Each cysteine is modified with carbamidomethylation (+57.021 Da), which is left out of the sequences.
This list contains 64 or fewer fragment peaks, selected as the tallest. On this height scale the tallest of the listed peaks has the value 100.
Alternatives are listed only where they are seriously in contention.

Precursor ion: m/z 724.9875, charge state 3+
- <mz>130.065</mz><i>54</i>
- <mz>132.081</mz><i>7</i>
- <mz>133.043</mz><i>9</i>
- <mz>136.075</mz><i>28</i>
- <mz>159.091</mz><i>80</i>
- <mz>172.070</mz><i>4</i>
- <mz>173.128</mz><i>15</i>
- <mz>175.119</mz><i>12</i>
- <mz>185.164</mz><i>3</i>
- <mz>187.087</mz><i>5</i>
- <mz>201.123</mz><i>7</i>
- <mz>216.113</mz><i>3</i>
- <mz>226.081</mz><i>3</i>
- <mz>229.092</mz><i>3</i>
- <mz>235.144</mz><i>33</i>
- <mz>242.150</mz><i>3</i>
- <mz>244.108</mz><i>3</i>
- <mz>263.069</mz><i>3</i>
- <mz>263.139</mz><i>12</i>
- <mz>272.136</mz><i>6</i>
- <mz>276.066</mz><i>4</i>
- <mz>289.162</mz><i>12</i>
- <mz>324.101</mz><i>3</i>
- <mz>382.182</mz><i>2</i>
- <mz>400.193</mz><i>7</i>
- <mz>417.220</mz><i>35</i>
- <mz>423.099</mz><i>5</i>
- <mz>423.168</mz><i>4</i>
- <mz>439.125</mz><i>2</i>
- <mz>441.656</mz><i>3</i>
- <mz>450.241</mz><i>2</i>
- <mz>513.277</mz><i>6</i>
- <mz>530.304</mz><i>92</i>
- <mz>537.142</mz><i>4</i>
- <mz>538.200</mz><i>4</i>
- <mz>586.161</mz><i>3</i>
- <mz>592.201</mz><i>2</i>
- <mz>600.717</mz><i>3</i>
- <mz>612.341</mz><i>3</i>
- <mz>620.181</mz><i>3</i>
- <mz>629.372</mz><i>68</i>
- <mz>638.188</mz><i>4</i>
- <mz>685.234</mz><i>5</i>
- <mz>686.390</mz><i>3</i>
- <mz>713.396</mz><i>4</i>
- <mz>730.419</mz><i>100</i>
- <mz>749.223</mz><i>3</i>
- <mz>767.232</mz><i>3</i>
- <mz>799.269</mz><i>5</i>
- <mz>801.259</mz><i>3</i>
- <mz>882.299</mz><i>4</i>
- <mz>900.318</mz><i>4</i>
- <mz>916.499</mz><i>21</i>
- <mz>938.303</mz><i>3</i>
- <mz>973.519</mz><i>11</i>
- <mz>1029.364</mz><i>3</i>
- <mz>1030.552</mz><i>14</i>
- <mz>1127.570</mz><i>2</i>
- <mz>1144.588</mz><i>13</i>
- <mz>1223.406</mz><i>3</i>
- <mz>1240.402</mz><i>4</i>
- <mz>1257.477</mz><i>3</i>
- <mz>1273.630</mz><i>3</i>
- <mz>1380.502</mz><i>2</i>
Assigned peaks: 175.119 [y1] | 289.162 [y2] | 417.220 [y3] | 530.304 [y4] | 629.372 [y5] | 730.419 [y6] | 916.499 [y7] | 973.519 [y8] | 1144.588 [y10] | 1273.630 [y11] | 263.139 [b2] | 423.168 [b3] | 538.200 [b4] | 685.234 [b5] | 799.269 [b6] | 900.318 [b7] | 1029.364 [b8] | 272.136 [y2-NH3] | 400.193 [y3-NH3] | 513.277 [y4-NH3] | 612.341 [y5-NH3] | 713.396 [y6-NH3] | 450.241 [y7-NH3 2+] | 235.144 [a2] | 172.070 [int. NG] | 173.128 [int. TV-CO] | 201.123 [int. TV] | 216.113 [int. GW-CO] | 229.092 [int. NGG] | 242.150 [int. IQ] | 244.108 [int. GW] | 263.069 [int. DM(ox)] | 276.066 [int. CD] | 324.101 [int. YC] | 423.099 [int. CDM(ox)] | 439.125 [int. YCD] | 537.142 [int. CDM(ox)N] | 586.161 [int. YCDM(ox)] | 133.043 [imm. C(cam)] | 136.075 [imm. Y] | 159.091 [imm. W]
Possible identities:
* VYCDM(ox)NTENGGWTVIQNR (almost certain)
PTMs: oxidation on M5; Theoretical neutral mass: 2171.9364 Da; Bonds covered: 15 of 17; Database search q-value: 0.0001; Protein's organism: Homo sapiens; Observed mass: 2171.941 Da; Order taken from the database: V1-Y2, N9-G10

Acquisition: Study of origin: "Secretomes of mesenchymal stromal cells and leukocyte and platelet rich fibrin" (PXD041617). The origin of the sample is Homo sapiens. Sample details: material: L-PRF conditioned medium; extract: conditioned medium, 3 kDa ultrafiltration. Proteins were subjected to digestion with trypsin. Instrument and fragmentation method: LTQ Orbitrap Elite, HCD.